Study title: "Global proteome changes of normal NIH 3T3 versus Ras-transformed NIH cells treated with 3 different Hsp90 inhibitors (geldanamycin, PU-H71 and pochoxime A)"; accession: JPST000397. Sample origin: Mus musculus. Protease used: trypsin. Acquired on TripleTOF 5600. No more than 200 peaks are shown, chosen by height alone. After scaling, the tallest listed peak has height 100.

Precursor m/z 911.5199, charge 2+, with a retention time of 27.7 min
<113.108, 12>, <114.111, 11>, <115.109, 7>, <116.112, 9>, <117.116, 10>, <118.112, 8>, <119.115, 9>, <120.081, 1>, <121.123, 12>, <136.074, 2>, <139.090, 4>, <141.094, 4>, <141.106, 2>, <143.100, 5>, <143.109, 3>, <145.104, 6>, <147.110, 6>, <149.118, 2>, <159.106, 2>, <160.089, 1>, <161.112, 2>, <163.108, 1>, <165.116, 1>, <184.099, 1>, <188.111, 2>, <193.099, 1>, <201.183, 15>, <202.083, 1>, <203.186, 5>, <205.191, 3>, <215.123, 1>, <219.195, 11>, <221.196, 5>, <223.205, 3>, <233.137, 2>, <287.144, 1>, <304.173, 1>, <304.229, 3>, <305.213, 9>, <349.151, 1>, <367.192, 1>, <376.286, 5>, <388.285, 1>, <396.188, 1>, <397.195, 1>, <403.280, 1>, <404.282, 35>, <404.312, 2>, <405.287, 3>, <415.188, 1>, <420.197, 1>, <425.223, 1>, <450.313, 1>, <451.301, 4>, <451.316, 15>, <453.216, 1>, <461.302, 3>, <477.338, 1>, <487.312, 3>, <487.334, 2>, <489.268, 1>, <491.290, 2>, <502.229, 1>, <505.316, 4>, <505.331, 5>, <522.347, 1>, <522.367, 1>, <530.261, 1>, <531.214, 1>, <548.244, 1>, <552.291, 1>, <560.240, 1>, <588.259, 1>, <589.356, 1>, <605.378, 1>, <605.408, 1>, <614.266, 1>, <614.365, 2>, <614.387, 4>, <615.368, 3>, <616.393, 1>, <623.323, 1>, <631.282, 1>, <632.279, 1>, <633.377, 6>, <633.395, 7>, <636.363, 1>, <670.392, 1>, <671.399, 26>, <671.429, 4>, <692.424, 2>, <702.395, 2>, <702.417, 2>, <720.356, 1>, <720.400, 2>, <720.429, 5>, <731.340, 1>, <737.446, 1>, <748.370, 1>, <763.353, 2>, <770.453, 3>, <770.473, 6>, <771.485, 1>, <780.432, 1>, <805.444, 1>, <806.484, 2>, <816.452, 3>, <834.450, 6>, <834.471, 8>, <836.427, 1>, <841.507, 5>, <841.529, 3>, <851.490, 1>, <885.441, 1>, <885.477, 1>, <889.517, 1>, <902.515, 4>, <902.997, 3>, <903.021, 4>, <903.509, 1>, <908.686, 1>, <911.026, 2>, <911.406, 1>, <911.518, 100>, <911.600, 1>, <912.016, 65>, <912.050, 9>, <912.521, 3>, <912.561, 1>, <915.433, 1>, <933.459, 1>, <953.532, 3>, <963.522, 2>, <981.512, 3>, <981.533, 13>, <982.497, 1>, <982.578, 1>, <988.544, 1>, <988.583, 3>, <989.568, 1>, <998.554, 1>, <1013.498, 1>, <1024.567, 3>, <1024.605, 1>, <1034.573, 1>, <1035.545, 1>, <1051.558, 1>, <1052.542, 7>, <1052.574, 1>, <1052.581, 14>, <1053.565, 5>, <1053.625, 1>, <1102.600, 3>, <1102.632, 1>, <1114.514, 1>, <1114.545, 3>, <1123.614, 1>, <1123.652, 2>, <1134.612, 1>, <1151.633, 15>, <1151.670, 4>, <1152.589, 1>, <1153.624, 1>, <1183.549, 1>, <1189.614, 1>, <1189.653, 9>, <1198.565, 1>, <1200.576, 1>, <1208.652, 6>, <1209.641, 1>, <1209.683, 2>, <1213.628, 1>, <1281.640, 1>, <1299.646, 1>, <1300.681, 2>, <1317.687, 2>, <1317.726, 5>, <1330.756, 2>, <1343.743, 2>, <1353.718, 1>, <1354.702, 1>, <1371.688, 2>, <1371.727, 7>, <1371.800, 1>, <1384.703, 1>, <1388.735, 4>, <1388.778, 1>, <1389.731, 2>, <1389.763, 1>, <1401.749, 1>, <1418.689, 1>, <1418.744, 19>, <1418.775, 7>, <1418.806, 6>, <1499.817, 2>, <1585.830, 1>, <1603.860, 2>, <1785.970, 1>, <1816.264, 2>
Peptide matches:
- [+304.2054]-VTQSNFAVGYK[+304.2054] [almost certain, 99%]
Modifications: an iTRAQ 8-plex tag on the N-terminus and an iTRAQ 8-plex tag on K11
Molecular formula: C69[13C]14H132N20[15N]2O23
Theoretical neutral mass: 1821.0246 Da
Error: +0.4 ppm
Bonds covered: 10 of 10
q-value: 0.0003
Protein: Non-selective voltage-gated ion channel VDAC1 (Vdac1, Q60932)
Protein's organism: Mus musculus
Measured neutral mass: 1821.025 Da
Peaks accounted for: 113.108 = tag reporter, 114.111 = tag reporter, 115.109 = tag reporter, 116.112 = tag reporter, 117.116 = tag reporter, 118.112 = tag reporter, 119.115 = tag reporter, 136.074 = imm(Y), 202.083 = internal SN, 305.213 = intact tag, 349.151 = internal SNF, 376.286 = a1, 404.282 = b1, 405.287 = b1+i, 451.316 = y1, 477.338 = a2, 487.312 = b2-H2O, 505.331 = b2, 614.387 = y2, 615.368 = b3-H2O, 633.395 = b3, 671.399 = y3, 692.424 = a4, 702.417 = b4-H2O, 720.429 = b4, 770.473 = y4, 816.452 = b5-H2O, 834.471 = b5, 841.507 = y5, 902.515 = precursor-H2O²⁺, 902.997 = precursor-NH3²⁺, 903.021 = precursor-H2O²⁺+i, 911.518 = precursor²⁺, 912.016 = precursor²⁺+i, 912.521 = precursor²⁺+2i, 953.532 = a6, 963.522 = b6-H2O, 981.533 = b6, 988.583 = y6, 1034.573 = b7-H2O, 1035.545 = b7-NH3, 1052.574 = b7, 1102.632 = y7, 1123.652 = a8, 1134.612 = b8-NH3, 1151.633 = b8, 1189.653 = y8, 1208.652 = b9, 1300.681 = y9-NH3, 1317.726 = y9, 1353.718 = b10-H2O, 1354.702 = b10-NH3, 1371.727 = b10, 1401.749 = y10-NH3, 1418.744 = y10